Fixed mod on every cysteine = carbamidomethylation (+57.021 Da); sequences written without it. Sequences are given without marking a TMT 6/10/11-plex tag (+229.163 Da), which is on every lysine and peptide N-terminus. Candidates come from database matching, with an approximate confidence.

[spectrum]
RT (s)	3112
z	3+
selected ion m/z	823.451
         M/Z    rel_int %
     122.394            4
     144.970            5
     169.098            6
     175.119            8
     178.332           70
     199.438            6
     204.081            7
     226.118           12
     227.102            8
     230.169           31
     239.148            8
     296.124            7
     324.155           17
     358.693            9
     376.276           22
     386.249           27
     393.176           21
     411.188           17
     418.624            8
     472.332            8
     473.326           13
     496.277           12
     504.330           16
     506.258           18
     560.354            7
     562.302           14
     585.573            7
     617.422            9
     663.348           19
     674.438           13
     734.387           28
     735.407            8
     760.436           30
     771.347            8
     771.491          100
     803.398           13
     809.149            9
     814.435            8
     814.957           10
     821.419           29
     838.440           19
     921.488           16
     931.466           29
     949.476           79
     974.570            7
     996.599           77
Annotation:
internal-QP 226.118
internal-PE 227.102
whole tag 230.169
internal-PPE 324.155
y1 376.276
y5(2+) 386.249
internal-PPES 411.188
y2 504.330
b4 562.302
y3 617.422
b5 663.348
y4 674.438
b6 734.387
y12(2+) 760.436
y5 771.491
b7 821.419
a8 921.488
b8-H2O 931.466
b8 949.476
y7 996.599
Likeliest peptide: SSSATASQPPESLPQPGLQK, probability 99%
Modifications: only the fixed ones
Calculated monoisotopic mass: 2467.3324 Da
Intensity explained: 66%
Bonds covered: 11 of 19
From protein: Protein PRRC2B (PRRC2B, Q5JSZ5)
Species: Homo sapiens
Measured neutral mass: 2467.331 Da
Stretches of unproven order: S1-A4, P9-L13, P14-Q15

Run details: The sample was obtained from Homo sapiens. Recorded for this sample: material: cultured cells. Enzyme: trypsin. Setup: Orbitrap Fusion Lumos, HCD.